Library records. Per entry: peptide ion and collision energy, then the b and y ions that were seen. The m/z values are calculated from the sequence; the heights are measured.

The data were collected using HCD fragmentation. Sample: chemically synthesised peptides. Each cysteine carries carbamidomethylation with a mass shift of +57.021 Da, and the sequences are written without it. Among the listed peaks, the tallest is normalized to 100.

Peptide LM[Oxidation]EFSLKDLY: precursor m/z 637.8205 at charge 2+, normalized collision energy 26
182.081 <59> "y1"
261.127 <56> "b2"
295.165 <13> "y2"
390.169 <34> "b3"
410.192 <3> "y3"
490.742 <53> "b8 2+"
537.238 <15> "b4"
538.287 <29> "y4"
547.284 <47> "b9 2+"
581.278 <25> "y9 2+"
624.270 <7> "b5"
651.371 <13> "y5"
737.354 <13> "b6"
738.403 <36> "y6"
865.449 <5> "b7"
885.472 <37> "y7"
980.476 <47> "b8"
1014.514 <100> "y8"
1093.560 <50> "b9"
1161.550 <11> "y9"

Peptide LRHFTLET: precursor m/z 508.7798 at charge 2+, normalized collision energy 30
120.066 <35> "y1"
249.108 <100> "y2"
328.187 <18> "b5 2+"
362.192 <21> "y3"
384.729 <12> "b6 2+"
449.251 <35> "b7 2+"
554.320 <6> "b4"
655.367 <18> "b5"
768.452 <18> "b6"
897.494 <15> "b7"

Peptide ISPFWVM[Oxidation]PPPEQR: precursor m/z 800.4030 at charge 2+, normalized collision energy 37
175.119 <4> "y1"
201.123 <1> "b2"
303.178 <14> "y2"
362.193 <3> "y6 2+"
432.220 <3> "y3"
435.711 <2> "y7 2+"
445.245 <2> "b4"
529.273 <6> "y4"
626.326 <11> "y5"
631.324 <2> "b5"
723.378 <100> "y6"
730.392 <1> "b6"
870.414 <22> "y7"
969.482 <14> "y8"
1155.562 <5> "y9"

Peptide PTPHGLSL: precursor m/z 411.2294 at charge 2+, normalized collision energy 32
110.071 <16> "H immonium"
132.102 <57> "y1"
199.108 <44> "b2"
217.113 <50> "b4 2+"
219.134 <100> "y2"
245.624 <80> "b5 2+"
296.160 <1> "b3"
302.166 <25> "b6 2+"
345.682 <20> "b7 2+"
389.239 <2> "y4"
433.219 <13> "b4"
490.241 <48> "b5"
526.298 <49> "y5"
603.325 <12> "b6"
623.351 <37> "y6"
690.357 <7> "b7"
724.399 <12> "y7"

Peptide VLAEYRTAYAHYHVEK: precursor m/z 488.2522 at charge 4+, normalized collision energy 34
147.113 <69> "y1"
213.160 <38> "b2"
256.645 <2> "y4 2+"
276.155 <34> "y2"
284.197 <2> "b3"
338.177 <7> "y5 2+"
375.224 <23> "y3"
406.706 <29> "y6 2+"
442.225 <7> "y7 2+"
512.283 <39> "y4"
513.256 <24> "y12 3+"
523.756 <3> "y8 2+"
556.271 <9> "y13 3+"
579.950 <100> "y14 3+"
617.644 <40> "y15 3+"
675.346 <60> "y5"
769.381 <28> "y12 2+"
788.389 <7> "b13 2+"
812.405 <20> "y6"
833.902 <29> "y13 2+"
869.421 <38> "y14 2+"
883.442 <10> "y7"
1046.505 <3> "y8"